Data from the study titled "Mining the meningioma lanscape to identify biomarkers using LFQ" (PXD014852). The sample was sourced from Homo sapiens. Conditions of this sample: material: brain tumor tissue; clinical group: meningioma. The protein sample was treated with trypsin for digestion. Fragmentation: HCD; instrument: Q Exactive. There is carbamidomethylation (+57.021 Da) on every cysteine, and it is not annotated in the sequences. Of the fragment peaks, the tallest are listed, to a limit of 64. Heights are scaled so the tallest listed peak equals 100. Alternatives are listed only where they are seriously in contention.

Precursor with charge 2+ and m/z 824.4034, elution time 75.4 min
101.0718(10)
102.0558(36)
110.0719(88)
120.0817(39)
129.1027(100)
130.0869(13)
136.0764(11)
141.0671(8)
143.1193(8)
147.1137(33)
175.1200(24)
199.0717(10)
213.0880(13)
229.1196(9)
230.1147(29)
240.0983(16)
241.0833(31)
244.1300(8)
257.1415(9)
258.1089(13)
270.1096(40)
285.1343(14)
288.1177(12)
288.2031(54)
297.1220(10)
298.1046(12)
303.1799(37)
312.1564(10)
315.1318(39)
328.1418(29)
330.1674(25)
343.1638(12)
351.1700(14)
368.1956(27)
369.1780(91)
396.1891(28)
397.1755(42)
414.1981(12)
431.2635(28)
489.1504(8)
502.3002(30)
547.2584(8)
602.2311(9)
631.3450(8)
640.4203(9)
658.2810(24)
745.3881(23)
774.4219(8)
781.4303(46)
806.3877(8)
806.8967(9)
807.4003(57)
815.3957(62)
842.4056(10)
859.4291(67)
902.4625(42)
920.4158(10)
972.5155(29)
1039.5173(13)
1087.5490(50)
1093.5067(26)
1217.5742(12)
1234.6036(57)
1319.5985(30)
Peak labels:
147.1137,y_1
431.2635,y_4
502.3002,y_5
631.3450,y_6
745.3881,y_7
859.4291,y_8
972.5155,y_9
1087.5490,y_10
1234.6036,y_11
258.1089,b_2
315.1318,b_3
414.1981,b_4
129.1027,y_1-H2O
130.0869,y_1-NH3
842.4056,y_8-NH3
1217.5742,y_11-NH3
240.0983,b_2-H2O
241.0833,b_2-NH3
297.1220,b_3-H2O
298.1046,b_3-NH3
396.1891,b_4-H2O
397.1755,b_4-NH3
658.2810,b_6-H2O
101.0718,a_1
230.1147,a_2
815.3957,parent-H2O²⁺
229.1196,int. DI
343.1638,int. DIN
102.0558,E immonium
120.0817,F immonium
Matches:
- QEGVFDINNEANGIK: very strong
Mods: none
Mass error: +1.4 ppm
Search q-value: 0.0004
Source protein: Ras-related protein Rab-2A (RAB2A, P61019)
Protein positions: 172-186
Organism: Homo sapiens
Order not shown by the fragments: Q1-E2, N12-I14